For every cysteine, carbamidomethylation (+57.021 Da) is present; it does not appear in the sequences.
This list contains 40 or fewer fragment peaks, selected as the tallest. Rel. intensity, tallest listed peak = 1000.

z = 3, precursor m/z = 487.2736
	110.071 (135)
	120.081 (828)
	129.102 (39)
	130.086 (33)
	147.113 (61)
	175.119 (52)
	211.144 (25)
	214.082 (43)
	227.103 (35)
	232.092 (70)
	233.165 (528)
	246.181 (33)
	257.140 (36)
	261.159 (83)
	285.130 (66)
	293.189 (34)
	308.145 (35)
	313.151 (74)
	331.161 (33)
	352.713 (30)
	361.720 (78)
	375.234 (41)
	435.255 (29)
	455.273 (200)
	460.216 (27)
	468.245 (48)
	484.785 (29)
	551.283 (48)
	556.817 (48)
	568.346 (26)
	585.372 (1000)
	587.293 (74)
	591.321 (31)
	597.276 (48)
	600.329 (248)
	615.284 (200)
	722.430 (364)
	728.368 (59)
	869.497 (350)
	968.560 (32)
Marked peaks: 175.119 (y1), 375.234 (y3), 585.372 (y5), 293.189 (y5^2), 722.430 (y6), 361.720 (y6^2), 869.497 (y7), 435.255 (y7^2), 968.560 (y8), 484.785 (y8^2), 556.817 (y10^2), 600.329 (y11^2), 261.159 (b2), 591.321 (b6), 568.346 (y5-NH3), 352.713 (y6-H2O^2), 233.165 (a2), 211.144 (int(PI)), 214.082 (int(SGS-H2O)), 232.092 (int(SGS)), 331.161 (int(SGSV)), 110.071 (imm. H), 120.081 (imm. F)
Peptide call: FLSGSVFHPIVTR (prob. 99%)
Formula: C69H106N18O17
Monoisotopic mass: 1458.7983 Da
Error: +0.4 ppm
Intensity explained: 79%
Bond coverage: 8 of 12
Source protein: HAD-like protein (SMACR_06527, A0A8S8ZGS7)
Species: Sordaria macrospora
Residues whose order the peaks leave open: F1-L2, G4-S5, P9-I10, V11-T12

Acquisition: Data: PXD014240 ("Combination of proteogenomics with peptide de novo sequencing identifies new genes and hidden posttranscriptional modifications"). Species of origin: Sordaria macrospora. Sample details: strain: R19027 (wild type); genotype: wild type; genome: PRJNA391581; material: mycelium; time: 7 days; medium: BMM liquid medium; method: trypsin digestion, pH 8. Enzyme used for proteolysis: trypsin.